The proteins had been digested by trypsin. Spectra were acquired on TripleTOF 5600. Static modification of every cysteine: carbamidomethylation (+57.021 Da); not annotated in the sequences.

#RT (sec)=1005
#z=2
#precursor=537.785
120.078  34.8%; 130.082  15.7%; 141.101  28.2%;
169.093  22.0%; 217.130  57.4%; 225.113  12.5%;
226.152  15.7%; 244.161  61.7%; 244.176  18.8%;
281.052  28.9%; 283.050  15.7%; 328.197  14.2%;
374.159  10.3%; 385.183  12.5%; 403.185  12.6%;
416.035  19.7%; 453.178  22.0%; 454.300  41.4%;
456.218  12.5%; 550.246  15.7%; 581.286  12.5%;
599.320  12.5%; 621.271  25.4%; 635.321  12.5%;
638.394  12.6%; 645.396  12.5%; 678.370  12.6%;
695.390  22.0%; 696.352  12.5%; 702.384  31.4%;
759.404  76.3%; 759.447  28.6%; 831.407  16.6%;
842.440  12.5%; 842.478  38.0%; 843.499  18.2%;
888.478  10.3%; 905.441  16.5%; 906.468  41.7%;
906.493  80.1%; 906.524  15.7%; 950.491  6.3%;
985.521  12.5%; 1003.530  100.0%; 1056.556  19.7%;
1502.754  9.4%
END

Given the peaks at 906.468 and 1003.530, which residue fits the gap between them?
Delta = 97.062; match: proline (P) (residue mass 97.053).

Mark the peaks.
- 244.161: y2 +PK
- 454.300: y4 +PL
- 702.384: y6 +TM[Oxidation]
- 759.404: y7 +G
- 906.468: y8 +F
- 1003.530: y9 +P
- 621.271: b6
- 831.407: b8 +PL
- 842.478: y8-CH4SO
- 888.478: y8-H2O
- 985.521: y9-H2O
- 456.218: b5-H2O
- 141.101: a2
- 453.178: FGTM[Oxidation] internal
- 120.078: imm(F)

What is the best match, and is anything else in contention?
APFGTM[Oxidation]PLPK
Reliability: 99%
Other contenders: none close

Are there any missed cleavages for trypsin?
Count: 0.

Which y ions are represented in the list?
y2, y4, y6, y7, y8 and y9.